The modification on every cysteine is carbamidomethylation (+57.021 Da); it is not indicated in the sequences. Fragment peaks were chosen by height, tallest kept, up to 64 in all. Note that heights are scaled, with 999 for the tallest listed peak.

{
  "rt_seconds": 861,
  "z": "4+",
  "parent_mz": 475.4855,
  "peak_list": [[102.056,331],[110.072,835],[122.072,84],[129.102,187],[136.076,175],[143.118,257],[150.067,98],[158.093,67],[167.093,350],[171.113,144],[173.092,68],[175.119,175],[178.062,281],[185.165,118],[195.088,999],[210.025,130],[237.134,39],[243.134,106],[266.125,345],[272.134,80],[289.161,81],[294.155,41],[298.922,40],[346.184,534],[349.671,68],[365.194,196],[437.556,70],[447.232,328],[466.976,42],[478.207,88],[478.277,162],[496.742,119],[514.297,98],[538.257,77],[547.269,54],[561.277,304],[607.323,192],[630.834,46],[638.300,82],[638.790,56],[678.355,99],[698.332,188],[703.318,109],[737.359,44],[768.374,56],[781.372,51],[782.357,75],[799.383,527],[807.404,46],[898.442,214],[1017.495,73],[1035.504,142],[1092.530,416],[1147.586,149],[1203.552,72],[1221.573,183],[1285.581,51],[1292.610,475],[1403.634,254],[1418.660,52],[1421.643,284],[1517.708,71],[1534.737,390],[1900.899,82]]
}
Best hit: GHAVLEAEGHVTHNTGGGR
Confidence in the match: 99%
Modifications: none | Molecular formula: C78H123N29O27 | Calculated mass: 1897.9143 Da | Precursor error: -0.7 ppm | Matched intensity: 81% | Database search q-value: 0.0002 | Protein match: Uncharacterized protein (ACA1_274960, L8GFX1) | Species: Acanthamoeba castellanii | Precursor neutral mass: 1897.913 Da
Ions assigned: 175.119 [y1+ +R], 289.161 [y3+ +GG], 346.184 [y4+ +G], 447.232 [y5+ +T], 561.277 [y6+ +N], 698.332 [y7+ +H], 349.671 [y7++], 799.383 [y8+ +T], 898.442 [y9+ +V], 1035.504 [y10+ +H], 1092.530 [y11+ +G], 1221.573 [y12+ +E], 1292.610 [y13+ +A], 1421.643 [y14+ +E], 1534.737 [y15+ +L], 195.088 [b2+ +GH], 266.125 [b3+ +A], 365.194 [b4+ +V], 478.277 [b5+ +L], 607.323 [b6+ +E], 678.355 [b7+ +A], 807.404 [b8+ +E], 158.093 [y1-NH3+], 272.134 [y3-NH3+], 781.372 [y8-H2O+], 782.357 [y8-NH3+], 1017.495 [y10-H2O+], 538.257 [y11-NH3++], 1203.552 [y12-H2O+], 638.300 [y13-NH3++], 1403.634 [y14-H2O+], 1517.708 [y15-NH3+], 768.374 [b15-H2O++], 167.093 [a2+], 143.118 [int AV-CO], 171.113 [int AV], 237.134 [int HV], 243.134 [int LE], 294.155 [int GHV], 102.056 [Imm-E], 110.072 [Imm-H]

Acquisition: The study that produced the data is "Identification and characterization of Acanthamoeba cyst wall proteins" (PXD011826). Sample origin: Acanthamoeba castellanii str. Neff. Cysts bead-beaten, cyst walls purified on Percoll gradient and membrane filtration, reduced, alkylated, trypsin or chymotrypsin digestion; C18 nanoUPLC, 2-40% ACN gradient 40 or 90 min, Q Exactive or Q Exactive HF, data-dependent. The sample: strain: Neff; material: purified mature cyst walls. Enzyme used for proteolysis: trypsin.